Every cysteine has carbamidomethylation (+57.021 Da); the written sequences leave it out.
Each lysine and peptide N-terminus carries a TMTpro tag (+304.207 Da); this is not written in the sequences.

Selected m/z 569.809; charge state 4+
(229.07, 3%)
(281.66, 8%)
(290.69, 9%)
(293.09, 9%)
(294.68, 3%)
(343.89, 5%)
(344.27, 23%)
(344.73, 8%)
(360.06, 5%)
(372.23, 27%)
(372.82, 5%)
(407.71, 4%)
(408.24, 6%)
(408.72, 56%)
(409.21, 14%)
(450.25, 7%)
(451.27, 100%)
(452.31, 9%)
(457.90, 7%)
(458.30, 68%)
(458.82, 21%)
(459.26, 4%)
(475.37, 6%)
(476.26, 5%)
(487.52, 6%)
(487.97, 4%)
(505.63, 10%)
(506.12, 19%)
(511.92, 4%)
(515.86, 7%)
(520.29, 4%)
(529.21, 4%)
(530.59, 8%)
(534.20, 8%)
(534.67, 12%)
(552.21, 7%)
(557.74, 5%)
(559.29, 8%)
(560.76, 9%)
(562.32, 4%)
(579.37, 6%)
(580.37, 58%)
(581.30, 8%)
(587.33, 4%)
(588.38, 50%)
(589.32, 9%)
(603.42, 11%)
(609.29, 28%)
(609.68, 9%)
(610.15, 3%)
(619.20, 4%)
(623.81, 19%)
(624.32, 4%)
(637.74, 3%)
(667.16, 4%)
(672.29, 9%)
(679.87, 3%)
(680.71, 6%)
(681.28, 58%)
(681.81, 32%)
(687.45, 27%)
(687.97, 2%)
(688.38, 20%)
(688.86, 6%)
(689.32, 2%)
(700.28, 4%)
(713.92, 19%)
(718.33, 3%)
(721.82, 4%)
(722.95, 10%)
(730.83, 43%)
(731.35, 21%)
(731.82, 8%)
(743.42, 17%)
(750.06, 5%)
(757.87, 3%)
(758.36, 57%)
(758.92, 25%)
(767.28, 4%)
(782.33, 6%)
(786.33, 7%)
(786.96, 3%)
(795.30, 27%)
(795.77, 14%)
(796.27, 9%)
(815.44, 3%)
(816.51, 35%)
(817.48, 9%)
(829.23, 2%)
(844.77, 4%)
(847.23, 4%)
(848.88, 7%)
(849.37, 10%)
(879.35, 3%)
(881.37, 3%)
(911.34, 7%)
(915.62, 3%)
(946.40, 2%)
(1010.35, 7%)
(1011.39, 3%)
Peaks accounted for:
451.27,y1 +K
580.37,y2 +E
290.69,y2²⁺
743.42,y3 +Y
372.23,y3²⁺
559.29,y7²⁺
623.81,y8²⁺ +E
681.28,y9²⁺ +D
730.83,y10²⁺ +V
795.30,y11²⁺ +E
475.37,b2 +VA
588.38,b3 +I
687.45,b4 +V
816.51,b5 +E
408.72,b5²⁺
915.62,b6 +V
562.32,y2-H2O
672.29,y9-H2O²⁺
758.36,b12-H2O²⁺
458.30,b6²⁺ or b2-NH3
452.31,y1+i
581.30,y2+i
589.32,b3+i
817.48,b5+i
Proposed sequence: VAIVEVDEDTSAYEK
Assignment confidence: confident, 99%
Lower-ranked matches: nothing close
Chemical formula: C88[13C]14H164N18[15N]4O35; Calculated monoisotopic mass: 2275.2081 Da; Backbone bonds with an ion: 10 of 14; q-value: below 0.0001; Taxon: Streptomyces formicae; Precursor neutral mass: 2275.207 Da; Stretches of unproven order: V1-A2, D9-A12

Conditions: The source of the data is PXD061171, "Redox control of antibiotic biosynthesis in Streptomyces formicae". Biological source: Streptomyces formicae. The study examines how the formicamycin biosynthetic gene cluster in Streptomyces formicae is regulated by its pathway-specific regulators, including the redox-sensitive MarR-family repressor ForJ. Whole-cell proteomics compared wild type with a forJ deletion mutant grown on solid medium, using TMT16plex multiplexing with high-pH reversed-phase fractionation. Recorded for this sample: material: whole-cell biomass; medium: SFM agar; time: 5 days growth. The protein sample was treated with trypsin for digestion. MS/MS on Orbitrap Eclipse, fragmentation by CID. Fragments were measured at unit resolution, so match them within 0.5 m/z.